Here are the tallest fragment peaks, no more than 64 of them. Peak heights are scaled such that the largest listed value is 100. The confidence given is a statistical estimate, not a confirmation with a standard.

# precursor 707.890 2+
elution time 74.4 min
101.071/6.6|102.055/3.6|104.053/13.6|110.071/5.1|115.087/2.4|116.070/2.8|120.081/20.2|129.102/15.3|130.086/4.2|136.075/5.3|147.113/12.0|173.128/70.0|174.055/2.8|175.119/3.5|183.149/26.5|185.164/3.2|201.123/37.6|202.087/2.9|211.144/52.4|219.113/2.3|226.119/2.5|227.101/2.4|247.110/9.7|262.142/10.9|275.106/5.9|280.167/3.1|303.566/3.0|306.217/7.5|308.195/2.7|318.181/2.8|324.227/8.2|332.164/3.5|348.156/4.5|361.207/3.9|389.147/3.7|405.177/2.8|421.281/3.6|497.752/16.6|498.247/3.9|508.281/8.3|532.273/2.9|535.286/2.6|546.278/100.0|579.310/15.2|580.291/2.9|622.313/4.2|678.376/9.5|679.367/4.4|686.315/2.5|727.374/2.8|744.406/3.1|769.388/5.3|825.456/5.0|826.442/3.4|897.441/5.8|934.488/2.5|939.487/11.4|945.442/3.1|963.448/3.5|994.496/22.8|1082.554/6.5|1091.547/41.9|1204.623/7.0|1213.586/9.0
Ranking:
  LPLPPGAFSGLW(+31.99)K: 0.90
Modified residues: dioxidation on W12; Chemical formula: C69H103N15O17; Explained intensity: 54%; Bond coverage: 8 of 12; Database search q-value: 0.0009; Protein: Acyl-CoA synthetase short-chain family member 3, mitochondrial (ACSS3, A7MB45); Taxon: Bos taurus; Precursor neutral mass: 1413.765 Da; Residues the ladder does not order: L1-P2, G6-A7, G10-W12
Matched peaks: 120.08 Imm-F; 129.10 y1-H2O; 130.09 y1-NH3; 147.11 y1; 183.15 a2; 211.14 b2; 219.11 internal AF; 226.12 internal PGA; 306.22 b3-H2O; 308.20 internal PLP; 324.23 b3; 348.16 y2-NH3; 421.28 b4; 497.75 y9^2+; 535.29 y4; 546.28 y10^2+; 622.31 y5; 769.39 y6; 897.44 y8; 994.50 y9; 1091.55 y10; 1204.62 y11

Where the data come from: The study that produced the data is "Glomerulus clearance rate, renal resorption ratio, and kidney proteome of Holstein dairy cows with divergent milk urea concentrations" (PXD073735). The sample material stems from Bos taurus. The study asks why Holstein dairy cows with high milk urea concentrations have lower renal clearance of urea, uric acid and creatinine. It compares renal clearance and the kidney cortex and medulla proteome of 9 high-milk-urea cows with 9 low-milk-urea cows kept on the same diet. Conditions of this sample: strain: German Holstein; material: kidney cortex and medulla; medium: total mixed ration, 15% crude protein. Peptides were generated by digestion with trypsin. The mass spectrometer used for acquisition was Q Exactive HF.